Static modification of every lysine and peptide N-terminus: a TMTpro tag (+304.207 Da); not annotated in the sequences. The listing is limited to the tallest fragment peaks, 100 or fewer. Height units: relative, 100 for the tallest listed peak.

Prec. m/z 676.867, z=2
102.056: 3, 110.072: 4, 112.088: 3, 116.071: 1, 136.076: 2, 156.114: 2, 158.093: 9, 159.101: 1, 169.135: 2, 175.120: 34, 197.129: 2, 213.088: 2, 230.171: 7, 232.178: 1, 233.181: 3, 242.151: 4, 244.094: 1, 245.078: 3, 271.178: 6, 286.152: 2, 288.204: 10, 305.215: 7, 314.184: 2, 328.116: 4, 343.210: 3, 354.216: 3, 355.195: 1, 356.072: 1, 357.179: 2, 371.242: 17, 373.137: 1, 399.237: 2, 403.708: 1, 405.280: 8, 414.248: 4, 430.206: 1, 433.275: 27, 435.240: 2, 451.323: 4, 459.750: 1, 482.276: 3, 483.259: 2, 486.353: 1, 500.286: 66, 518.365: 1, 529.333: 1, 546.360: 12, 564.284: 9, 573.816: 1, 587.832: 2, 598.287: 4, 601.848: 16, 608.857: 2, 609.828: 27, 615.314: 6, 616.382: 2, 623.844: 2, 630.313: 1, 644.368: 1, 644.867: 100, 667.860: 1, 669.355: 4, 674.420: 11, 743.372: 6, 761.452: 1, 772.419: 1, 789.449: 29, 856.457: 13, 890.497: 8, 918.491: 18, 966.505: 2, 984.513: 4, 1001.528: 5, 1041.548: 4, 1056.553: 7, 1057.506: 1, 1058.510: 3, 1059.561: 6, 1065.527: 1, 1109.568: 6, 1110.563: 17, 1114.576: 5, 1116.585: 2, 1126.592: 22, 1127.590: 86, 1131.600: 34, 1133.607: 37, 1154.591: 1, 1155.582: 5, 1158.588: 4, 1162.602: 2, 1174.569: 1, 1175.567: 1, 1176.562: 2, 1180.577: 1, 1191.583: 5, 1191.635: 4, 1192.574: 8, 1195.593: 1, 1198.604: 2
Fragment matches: 175.120: y1 +R; 288.204: y2 +L; 435.240: y3 +M(ox); 564.284: y4 +E; 433.275: b1 +Q; 546.360: b2 +L; 674.420: b3 +Q; 789.449: b4 +D; 918.491: b5 +E; 1065.527: b6 +M(ox); 158.093: y1-17; 271.178: y2-17; 371.242: y3-64; 500.286: y4-64; 615.314: y5-64; 743.372: y6-64; 856.457: y7-64; 529.333: b2-17; 772.419: b4-17; 1001.528: b6-64; 405.280: a1; 518.365: a2; 761.452: a4; 890.497: a5; 644.867: parent-64^2+; 667.860: parent-18^2+; 357.179: internal LQD; 373.137: internal QDE; 102.056: imm E; 112.088: imm R-17; 305.215: tag ion
Possible identities:
#1 QLQDEM(ox)LR (0.99)
Calculated monoisotopic mass: 1351.7090 Da | Intensity explained: 51% | Cleavages seen: 7 of 7 | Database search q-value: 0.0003 | From protein: Prelamin-A/C (Lmna, P48678) | Location: 182-189 | Order not fixed by the main ion series: none

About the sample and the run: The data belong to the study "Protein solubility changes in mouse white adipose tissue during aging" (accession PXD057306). Organism of origin: Mus musculus. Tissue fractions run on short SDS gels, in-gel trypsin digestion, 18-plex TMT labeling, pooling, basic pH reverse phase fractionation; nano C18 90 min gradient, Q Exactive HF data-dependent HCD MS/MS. Recorded for this sample: run type: fraction series; material: white adipose tissue; fraction: basic pH reverse phase fraction 19. Protein cleavage by trypsin. Spectra were recorded on Q Exactive HF using HCD fragmentation.